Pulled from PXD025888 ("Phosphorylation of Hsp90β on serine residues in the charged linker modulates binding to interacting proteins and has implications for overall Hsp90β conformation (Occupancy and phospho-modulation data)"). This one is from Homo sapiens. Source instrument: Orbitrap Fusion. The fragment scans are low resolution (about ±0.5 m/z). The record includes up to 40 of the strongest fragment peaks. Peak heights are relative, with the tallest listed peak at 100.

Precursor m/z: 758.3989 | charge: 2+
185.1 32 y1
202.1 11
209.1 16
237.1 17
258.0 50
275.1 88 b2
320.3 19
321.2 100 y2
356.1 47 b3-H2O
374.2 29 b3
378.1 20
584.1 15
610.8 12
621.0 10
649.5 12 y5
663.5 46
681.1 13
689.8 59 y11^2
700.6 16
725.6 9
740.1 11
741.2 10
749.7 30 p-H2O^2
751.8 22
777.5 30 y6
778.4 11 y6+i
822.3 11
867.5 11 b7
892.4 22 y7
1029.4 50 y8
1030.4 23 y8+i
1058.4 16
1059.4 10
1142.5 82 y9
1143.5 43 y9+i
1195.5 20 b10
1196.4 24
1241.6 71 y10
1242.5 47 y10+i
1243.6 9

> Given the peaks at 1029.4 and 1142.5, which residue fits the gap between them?
The difference is 113.1, which corresponds to leucine or isoleucine (L/I), residue mass 113.1.

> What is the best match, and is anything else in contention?
HHVLHDQNVDK[Label:13C(6)15N(2)]R[Label:13C(6)15N(4)], probability 99%

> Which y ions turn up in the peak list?
y1, y2, y5, y6, y7, y8, y9, y10 and y11.

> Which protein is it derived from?
2-oxoglutarate dehydrogenase complex component E1 (OGDH, Q02218), residues 687 to 698.

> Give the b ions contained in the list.
b2, b3, b7 and b10.